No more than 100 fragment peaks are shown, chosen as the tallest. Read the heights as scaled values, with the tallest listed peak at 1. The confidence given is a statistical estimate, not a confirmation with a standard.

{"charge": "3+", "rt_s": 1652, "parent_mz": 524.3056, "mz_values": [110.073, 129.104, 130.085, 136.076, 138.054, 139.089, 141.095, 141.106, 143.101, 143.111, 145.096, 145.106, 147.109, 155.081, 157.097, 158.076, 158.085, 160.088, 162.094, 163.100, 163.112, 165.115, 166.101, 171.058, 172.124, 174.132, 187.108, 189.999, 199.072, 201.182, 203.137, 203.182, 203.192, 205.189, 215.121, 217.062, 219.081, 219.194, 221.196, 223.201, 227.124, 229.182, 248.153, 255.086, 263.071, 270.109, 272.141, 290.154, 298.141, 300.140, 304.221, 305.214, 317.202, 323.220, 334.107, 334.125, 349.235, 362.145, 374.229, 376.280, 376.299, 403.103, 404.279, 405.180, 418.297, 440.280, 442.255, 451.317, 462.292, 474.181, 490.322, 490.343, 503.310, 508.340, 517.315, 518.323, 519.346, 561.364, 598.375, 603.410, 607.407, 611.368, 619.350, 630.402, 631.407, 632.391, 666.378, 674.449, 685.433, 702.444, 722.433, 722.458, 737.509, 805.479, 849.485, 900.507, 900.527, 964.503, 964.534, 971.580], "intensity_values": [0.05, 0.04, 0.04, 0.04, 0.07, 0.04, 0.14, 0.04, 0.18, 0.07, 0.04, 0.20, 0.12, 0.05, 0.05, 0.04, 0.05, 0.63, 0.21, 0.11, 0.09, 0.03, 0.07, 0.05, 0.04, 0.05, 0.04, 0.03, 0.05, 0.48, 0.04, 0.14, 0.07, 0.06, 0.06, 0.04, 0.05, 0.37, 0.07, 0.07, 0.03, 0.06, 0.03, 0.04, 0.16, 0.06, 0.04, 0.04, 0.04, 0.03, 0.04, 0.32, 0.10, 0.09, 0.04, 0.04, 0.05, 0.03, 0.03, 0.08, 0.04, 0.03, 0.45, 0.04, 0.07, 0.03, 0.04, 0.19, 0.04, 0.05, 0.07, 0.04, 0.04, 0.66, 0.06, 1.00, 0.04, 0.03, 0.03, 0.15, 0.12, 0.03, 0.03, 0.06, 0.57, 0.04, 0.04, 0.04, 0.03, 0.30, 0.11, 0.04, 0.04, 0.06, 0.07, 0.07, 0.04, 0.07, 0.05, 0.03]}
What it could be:
1. [iTRAQ8plex]-VNLAM[Oxidation]DVGK[iTRAQ8plex] - secure, 99%
Modified residues: an iTRAQ 8-plex tag on the N-terminus, oxidation on M5 and an iTRAQ 8-plex tag on K9 | Chemical formula: C54[13C]14H119N17[15N]2O20S | Precursor mass error: -3.8 ppm | Intensity explained: 40% | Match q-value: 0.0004 | Stretches of unproven order: none
Fragment assignments: cleaved tag = 305.21 | int. AM[Oxidation]D = 334.11 | b1 = 404.28 | y1 = 451.32 | y2 = 508.34 | b2 = 518.32 | a3 = 603.41 | y3 = 607.41 | b3 = 631.41 | a4 = 674.45 | b4 = 702.44 | y4 = 722.43 | b5 = 849.49 | b6-CH4SO = 900.51 | b6 = 964.50

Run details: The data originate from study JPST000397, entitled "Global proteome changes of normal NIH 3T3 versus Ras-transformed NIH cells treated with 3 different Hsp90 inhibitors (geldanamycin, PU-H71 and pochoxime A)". The sample originates from Mus musculus. Enzyme used for proteolysis: trypsin. The spectra were recorded on TripleTOF 5600.